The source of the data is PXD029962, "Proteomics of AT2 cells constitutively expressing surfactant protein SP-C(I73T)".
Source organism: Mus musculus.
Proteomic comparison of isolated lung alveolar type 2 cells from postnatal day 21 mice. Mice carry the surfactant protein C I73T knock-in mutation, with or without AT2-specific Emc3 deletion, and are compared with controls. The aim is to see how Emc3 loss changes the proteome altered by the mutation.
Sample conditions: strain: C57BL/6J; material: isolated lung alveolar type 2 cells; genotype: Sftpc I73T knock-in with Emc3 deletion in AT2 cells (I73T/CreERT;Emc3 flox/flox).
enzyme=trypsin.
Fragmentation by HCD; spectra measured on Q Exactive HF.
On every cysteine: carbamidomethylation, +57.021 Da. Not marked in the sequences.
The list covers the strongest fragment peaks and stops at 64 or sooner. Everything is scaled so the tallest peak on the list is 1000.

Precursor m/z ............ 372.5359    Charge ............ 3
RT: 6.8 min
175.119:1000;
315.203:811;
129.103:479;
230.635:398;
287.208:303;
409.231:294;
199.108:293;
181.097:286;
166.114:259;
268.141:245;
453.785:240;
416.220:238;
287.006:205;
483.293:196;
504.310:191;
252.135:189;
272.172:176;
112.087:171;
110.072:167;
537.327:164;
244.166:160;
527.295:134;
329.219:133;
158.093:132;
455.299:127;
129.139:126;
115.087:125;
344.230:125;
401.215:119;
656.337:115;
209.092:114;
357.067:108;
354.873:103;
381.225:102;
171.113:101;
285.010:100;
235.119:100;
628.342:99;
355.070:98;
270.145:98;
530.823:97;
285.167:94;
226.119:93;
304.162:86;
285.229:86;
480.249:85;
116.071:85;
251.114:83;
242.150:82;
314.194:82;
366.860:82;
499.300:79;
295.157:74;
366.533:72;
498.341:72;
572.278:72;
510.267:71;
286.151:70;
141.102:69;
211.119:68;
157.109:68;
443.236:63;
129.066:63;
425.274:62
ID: QRLEEERR (prob. 0.99)
Molecular formula: C44H78N18O16 | Explained intensity: 35% | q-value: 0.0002 | Protein match: Drebrin-like protein (Dbnl, Q62418) | Species: Mus musculus | Measured neutral mass: 1114.586 Da | Order taken from the database: Q1-R2, L3-E4
Ions assigned:
112.087,Imm-R-NH3
157.109,y1-H2O
158.093,y1-NH3
166.114,y2²⁺
175.119,y1
230.635,y3²⁺
268.141,b2-NH3
285.167,b2
286.151,y4-H2O²⁺
295.157,y4²⁺
314.194,y2-NH3
366.533,precursor-H2O³⁺
366.860,precursor-NH3³⁺
381.225,b3-NH3
416.220,y6²⁺
443.236,y3-NH3
499.300,a4
510.267,b4-NH3
527.295,b4
572.278,y4-NH3
628.342,a5
656.337,b5